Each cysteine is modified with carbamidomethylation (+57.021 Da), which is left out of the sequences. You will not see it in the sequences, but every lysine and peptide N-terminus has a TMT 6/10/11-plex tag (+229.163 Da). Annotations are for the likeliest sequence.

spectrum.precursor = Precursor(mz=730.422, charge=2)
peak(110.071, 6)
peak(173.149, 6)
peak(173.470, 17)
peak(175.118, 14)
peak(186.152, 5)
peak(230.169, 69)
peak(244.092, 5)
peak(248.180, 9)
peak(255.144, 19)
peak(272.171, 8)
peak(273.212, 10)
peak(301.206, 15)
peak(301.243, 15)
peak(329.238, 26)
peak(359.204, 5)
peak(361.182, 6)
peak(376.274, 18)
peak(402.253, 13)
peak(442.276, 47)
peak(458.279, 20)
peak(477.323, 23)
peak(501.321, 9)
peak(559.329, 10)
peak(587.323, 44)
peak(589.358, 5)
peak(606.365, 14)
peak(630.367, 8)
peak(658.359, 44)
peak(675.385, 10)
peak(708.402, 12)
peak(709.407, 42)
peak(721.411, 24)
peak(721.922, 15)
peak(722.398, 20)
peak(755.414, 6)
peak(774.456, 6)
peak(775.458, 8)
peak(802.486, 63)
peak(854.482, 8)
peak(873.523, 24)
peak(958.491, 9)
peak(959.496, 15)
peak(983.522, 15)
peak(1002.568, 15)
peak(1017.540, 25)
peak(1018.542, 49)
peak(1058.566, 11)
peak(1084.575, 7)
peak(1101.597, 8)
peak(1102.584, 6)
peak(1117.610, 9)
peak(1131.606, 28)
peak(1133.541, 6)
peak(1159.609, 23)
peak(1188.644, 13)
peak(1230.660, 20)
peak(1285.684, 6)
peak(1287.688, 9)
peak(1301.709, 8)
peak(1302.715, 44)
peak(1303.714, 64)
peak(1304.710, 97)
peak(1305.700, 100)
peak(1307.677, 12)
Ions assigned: y1 +K = 376.274, y2 +T = 477.323, y3 +E = 606.365, y5 +PV = 802.486, y6 +A = 873.523, y7 +E = 1002.568, y8 +E = 1131.606, b1 +V = 329.238, b2 +E = 458.279, b3 +E = 587.323, b4 +A = 658.359, b5 +P = 755.414, b6 +V = 854.482, b7 +E = 983.522, b8 +T = 1084.575, a1 = 301.243, a3 = 559.329, a4 = 630.367, prec-H2O++ = 721.411, cleaved tag = 230.169
First choice: VEEAPVETK
Estimated confidence: 99%
PTMs: only the fixed ones
Elemental formula: C59[13C]8H112N12[15N]2O21
Monoisotopic mass: 1458.8336 Da
Share of listed intensity explained: 36%
Bonds covered: 8 of 8
Protein: Uncharacterized protein (CTHT_0052820, G0SDS5)
Measured neutral mass: 1458.829 Da

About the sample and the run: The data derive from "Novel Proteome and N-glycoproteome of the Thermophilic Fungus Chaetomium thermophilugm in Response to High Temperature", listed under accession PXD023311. Biological source: Thermochaetoides thermophila. Recorded for this sample: strain: CGMCC 3.17990; material: mycelium; medium: CCM medium; time: 3 days growth; temperature: 30, 50 and 55 °C mixed in one TMT set; fraction: 2. The protein sample was treated with trypsin for digestion. Instrument used: Q Exactive Plus. Fragmentation used: HCD.